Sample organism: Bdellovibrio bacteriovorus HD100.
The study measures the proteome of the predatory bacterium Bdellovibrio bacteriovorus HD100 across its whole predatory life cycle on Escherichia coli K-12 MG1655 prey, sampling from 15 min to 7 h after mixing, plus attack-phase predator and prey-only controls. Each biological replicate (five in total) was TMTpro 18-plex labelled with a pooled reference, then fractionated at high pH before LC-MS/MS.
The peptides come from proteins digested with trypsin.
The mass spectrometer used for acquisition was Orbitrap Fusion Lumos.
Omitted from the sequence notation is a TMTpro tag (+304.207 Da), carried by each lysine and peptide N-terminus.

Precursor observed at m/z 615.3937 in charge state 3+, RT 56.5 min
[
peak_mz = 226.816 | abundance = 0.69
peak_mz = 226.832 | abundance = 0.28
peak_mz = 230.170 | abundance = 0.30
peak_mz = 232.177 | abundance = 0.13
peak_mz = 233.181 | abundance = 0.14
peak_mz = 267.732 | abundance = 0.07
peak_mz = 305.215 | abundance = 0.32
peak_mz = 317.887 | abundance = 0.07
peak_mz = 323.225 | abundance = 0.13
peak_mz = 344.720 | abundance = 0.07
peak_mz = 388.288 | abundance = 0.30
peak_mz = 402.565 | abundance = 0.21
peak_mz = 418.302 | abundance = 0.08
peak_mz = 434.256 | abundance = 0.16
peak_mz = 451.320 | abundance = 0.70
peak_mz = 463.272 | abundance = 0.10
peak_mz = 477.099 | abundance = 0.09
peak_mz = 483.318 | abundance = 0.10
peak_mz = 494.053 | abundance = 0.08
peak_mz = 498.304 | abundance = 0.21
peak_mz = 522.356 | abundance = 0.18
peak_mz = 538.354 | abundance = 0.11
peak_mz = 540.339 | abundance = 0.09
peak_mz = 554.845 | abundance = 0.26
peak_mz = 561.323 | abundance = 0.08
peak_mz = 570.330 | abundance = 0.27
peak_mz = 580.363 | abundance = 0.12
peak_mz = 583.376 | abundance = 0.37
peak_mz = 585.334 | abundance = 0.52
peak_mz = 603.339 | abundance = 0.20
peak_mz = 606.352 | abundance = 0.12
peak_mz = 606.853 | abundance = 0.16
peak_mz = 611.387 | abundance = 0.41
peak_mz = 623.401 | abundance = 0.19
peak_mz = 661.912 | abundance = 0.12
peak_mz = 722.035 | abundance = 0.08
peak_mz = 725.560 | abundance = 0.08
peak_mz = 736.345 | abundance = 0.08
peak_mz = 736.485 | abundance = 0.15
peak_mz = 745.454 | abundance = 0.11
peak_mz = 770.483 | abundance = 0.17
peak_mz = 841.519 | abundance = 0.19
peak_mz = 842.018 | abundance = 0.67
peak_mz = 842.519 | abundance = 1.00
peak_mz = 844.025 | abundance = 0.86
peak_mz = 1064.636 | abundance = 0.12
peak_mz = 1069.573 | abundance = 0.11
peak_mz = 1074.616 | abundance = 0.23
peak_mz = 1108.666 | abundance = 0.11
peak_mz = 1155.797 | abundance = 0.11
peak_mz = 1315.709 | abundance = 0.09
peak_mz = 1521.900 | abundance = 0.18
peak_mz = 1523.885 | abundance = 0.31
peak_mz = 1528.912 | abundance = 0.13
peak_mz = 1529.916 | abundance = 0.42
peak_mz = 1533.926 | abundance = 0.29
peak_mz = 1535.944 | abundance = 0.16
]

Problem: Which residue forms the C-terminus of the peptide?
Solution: K (lysine).

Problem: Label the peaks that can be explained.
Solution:
mz,ion
305.22,intact tag
434.26,b1+
451.32,y1+
498.30,b3++
522.36,y2+
554.85,b4++
611.39,b5++
623.40,y3+
661.91,b6++
736.49,y4+

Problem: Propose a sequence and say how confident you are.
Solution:
1. EKEILTAK (99%)

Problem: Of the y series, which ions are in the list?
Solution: y1, y2, y3 and y4.

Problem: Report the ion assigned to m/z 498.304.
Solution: It is b3++ at m/z 498.304: the first 3 residues (EKE), charge 2+.